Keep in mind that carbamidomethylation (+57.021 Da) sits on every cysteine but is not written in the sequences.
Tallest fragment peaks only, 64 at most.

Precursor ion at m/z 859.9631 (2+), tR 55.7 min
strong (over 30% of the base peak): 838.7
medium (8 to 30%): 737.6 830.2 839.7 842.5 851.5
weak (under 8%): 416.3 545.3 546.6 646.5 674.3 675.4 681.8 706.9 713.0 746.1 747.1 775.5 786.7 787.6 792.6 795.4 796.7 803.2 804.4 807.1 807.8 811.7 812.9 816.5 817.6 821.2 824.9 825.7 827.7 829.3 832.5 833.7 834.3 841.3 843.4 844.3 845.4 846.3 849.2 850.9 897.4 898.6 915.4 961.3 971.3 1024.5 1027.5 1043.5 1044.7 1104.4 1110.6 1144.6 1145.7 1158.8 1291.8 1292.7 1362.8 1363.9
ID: [Carbamyl]-GKQAFTQQIEELKR, 70%; alternatively GK[Carbamyl]QAFTQQIEELKR, 20%
These differ only in where the modification sits.
Measured neutral mass: 1717.912 Da
Peak annotations for the leading candidate:
| m/z | ion |
|---|---|
| 1144.6 | y_9+ |
| 746.1 | y_12++ |
| 1291.8 | y_10+ |
| 1043.5 | y_8+ |
| 1145.7 | y_9+ iso1 |
| 674.3 | y_5+ |
| 1292.7 | y_10+ iso1 |
| 545.3 | y_4+ |
| 1362.8 | y_11+ |
| 1044.7 | y_8+ iso1 |
| 675.4 | y_5+ iso1 |

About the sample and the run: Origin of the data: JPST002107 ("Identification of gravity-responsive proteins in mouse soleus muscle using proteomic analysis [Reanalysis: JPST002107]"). The sample is from Mus musculus. Digestion was done with trypsin. Fragmentation by CID; spectra measured on LTQ Orbitrap Elite. Fragment masses are of low resolution, good to about 0.5 m/z.